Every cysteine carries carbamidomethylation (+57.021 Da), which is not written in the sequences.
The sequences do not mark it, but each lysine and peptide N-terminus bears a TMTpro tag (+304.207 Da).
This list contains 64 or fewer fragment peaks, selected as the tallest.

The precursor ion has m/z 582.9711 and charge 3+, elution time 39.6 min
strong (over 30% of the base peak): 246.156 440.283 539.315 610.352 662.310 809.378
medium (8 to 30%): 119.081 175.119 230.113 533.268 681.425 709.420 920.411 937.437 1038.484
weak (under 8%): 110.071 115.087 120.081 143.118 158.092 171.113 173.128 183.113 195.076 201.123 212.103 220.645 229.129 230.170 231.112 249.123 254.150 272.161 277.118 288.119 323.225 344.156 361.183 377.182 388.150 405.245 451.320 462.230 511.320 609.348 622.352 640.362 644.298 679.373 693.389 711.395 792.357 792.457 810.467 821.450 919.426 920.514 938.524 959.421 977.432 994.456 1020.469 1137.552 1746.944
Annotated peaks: y1 = 175.119, y2 = 246.156, y3 = 361.183, y4 = 462.230, y5 = 533.268, y6 = 662.310, y7 = 809.378, y8 = 937.437, y9 = 1038.484, y10 = 1137.552, b2 = 539.315, b3 = 610.352, b4 = 709.420, b5 = 810.467, b6 = 938.524, y1-NH3 = 158.092, y2-NH3 = 229.129, y3-NH3 = 344.156, y6-H2O = 644.298, y7-NH3 = 792.357, y8-H2O = 919.426, y8-NH3 = 920.411, y9-H2O = 1020.469, b5-H2O = 792.457, b6-H2O = 920.514, a1 = 440.283, a2 = 511.320, a4 = 681.425, internal-AV-CO = 143.118, internal-AV = 171.113, internal-VT-CO = 173.128, internal-VT-H2O = 183.113, internal-VT = 201.123, internal-TQ-H2O = 212.103, internal-TQ = 230.113, internal-FE-CO = 249.123, internal-AVT-H2O = 254.150, internal-AVT = 272.161, internal-FE = 277.118, internal-ATD = 288.119, internal-TQF = 377.182, F immonium = 120.081
Sequences that fit:
1) YAAVTQFEATDAR (prob. 99%)
PTMs: only the fixed ones | Chemical formula: C71[13C]7H120N18[15N]2O25 | Theoretical neutral mass: 1745.8909 Da | From protein: Aminopeptidase (Npepps, F1M9V7) | Taxon: Rattus norvegicus

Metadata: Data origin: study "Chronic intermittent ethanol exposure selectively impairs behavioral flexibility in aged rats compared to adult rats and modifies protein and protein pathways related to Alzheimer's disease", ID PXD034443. Biological source: Rattus norvegicus. Recorded for this sample: material: hippocampus; time: young adult (8 weeks old at start); tmt mix: ethanol gavage and water gavage rats; fraction: 23. The digesting enzyme was trypsin. Source instrument: Q Exactive HF.